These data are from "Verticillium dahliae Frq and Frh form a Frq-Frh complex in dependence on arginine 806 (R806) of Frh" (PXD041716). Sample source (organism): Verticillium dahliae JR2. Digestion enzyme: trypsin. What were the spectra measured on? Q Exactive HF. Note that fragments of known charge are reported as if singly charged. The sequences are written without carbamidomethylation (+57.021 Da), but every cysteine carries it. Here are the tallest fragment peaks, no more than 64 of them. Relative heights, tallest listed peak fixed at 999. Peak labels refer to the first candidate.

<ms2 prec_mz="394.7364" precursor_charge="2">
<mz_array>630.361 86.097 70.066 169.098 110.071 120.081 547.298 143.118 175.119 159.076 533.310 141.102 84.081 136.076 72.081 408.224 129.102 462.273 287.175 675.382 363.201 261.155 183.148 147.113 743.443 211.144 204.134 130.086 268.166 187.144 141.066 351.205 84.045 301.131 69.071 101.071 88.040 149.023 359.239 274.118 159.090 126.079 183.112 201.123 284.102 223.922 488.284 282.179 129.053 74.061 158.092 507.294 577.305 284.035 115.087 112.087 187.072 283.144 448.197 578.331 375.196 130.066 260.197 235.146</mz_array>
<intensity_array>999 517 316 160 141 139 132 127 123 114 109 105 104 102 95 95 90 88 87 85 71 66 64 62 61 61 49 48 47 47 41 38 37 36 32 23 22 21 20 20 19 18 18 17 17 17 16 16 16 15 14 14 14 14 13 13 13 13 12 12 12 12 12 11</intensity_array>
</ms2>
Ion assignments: 147.113 = y1+ +K; 261.155 = y2+ +N; 507.294 = y4+ +FV; 578.331 = y5+ +A; 675.382 = y6+ +P; 211.144 = b2+ +LP; 282.179 = b3+ +A; 129.102 = y1-H2O+; 130.086 = y1-NH3+; 183.148 = a2+; 70.066 = Imm-P; 72.081 = Imm-V; 84.081 = Imm-K-NH3; 86.097 = Imm-L/I; 120.081 = Imm-F
Match: LPAFVNK
Certainty: likely